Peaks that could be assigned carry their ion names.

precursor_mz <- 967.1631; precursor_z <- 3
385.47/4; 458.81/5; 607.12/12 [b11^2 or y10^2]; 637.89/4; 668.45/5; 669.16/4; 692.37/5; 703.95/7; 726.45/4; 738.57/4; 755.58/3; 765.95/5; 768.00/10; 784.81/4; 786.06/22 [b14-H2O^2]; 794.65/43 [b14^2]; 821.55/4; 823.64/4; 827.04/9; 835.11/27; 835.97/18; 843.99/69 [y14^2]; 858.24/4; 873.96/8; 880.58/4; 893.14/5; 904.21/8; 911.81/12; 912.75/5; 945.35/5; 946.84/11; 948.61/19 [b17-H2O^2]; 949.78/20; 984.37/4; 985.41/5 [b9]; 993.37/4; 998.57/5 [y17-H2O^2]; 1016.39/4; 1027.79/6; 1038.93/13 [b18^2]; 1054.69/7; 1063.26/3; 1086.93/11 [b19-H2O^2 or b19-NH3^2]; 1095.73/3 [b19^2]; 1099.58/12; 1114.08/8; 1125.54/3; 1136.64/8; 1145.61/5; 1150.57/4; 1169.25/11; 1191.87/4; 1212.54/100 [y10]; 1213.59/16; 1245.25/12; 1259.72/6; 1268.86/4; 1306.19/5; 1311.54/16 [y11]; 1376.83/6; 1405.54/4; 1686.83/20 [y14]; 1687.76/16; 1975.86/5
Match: N(+0.98)LSIIKESVEVNNFVPEYLTFDAEK
Confidence: tentative
Alternative assignments: NLSIIKESVEVNNFVPEYLTFDAEK with an M+1 precursor (speculative)

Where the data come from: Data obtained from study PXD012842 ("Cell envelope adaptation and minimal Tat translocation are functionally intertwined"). Source organism: Bacillus subtilis subsp. subtilis. Protein cleavage by trypsin. Spectra were recorded on LTQ Orbitrap using CID fragmentation. Fragment m/z values are accurate only to about 0.5.